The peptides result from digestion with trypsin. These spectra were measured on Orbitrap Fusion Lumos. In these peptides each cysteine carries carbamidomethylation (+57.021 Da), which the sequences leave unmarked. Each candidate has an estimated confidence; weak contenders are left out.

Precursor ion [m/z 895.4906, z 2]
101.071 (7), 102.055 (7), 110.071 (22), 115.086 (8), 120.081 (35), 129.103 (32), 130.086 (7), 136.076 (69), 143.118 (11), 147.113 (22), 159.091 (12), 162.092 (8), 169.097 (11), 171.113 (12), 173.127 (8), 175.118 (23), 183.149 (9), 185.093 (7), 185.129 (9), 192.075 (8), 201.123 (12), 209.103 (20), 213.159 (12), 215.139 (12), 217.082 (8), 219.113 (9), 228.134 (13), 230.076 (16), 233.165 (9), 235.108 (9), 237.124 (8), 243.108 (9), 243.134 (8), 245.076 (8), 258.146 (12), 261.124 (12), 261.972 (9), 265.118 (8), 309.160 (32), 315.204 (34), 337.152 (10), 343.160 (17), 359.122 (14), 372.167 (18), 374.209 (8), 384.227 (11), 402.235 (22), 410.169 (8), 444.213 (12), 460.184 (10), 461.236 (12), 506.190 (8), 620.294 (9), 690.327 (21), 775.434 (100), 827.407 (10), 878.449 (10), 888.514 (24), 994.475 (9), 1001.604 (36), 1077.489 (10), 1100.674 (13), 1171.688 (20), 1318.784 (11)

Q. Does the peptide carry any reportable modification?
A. No, none to report.

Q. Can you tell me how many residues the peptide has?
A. Length: 17 residues.

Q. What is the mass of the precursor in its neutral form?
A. 1788.967 Da = 2 × (m/z − 1.00728).

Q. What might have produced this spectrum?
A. IGGDEFAVLIPYLSPAK
Reliability: 0.99

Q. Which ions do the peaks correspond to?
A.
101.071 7 ?
102.055 7 imm. E
110.071 22 ?
115.086 8 ?
120.081 35 imm. F
129.103 32 y1-H2O
130.086 7 y1-NH3
136.076 69 imm. Y
143.118 11 a2
147.113 22 y1
159.091 12 ?
162.092 8 ?
169.097 11 internal PA
171.113 12 b2
173.127 8 ?
175.118 23 ?
183.149 9 ?
185.093 7 internal SP
185.129 9 ?
192.075 8 ?
201.123 12 y2-NH3
209.103 20 ?
213.159 12 internal VL
215.139 12 ?
217.082 8 internal DE-CO
219.113 9 internal FA
228.134 13 b3
230.076 16 internal GGD
233.165 9 ?
235.108 9 ?
237.124 8 ?
243.108 9 ?
243.134 8 ?
245.076 8 internal DE
258.146 12 ?
261.124 12 internal PY
261.972 9 ?
265.118 8 ?
309.160 32 ?
315.204 34 y3
337.152 10 ?
343.160 17 b4
359.122 14 internal GGDE
372.167 18 ?
374.209 8 internal IPY
384.227 11 y4-H2O
402.235 22 y4
410.169 8 ?
444.213 12 ?
460.184 10 ?
461.236 12 internal PYLS
506.190 8 ?
620.294 9 ?
690.327 21 ?
775.434 100 y7
827.407 10 ?
878.449 10 ?
888.514 24 y8
994.475 9 ?
1001.604 36 y9
1077.489 10 ?
1100.674 13 y10
1171.688 20 ?
1318.784 11 y12

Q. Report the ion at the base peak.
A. The peak at m/z 775.434 is y7: the last 7 residues (PYLSPAK), charge 1+.

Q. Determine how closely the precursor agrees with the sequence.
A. The calculated value is m/z 895.4904, and the resulting error is +0.3 ppm.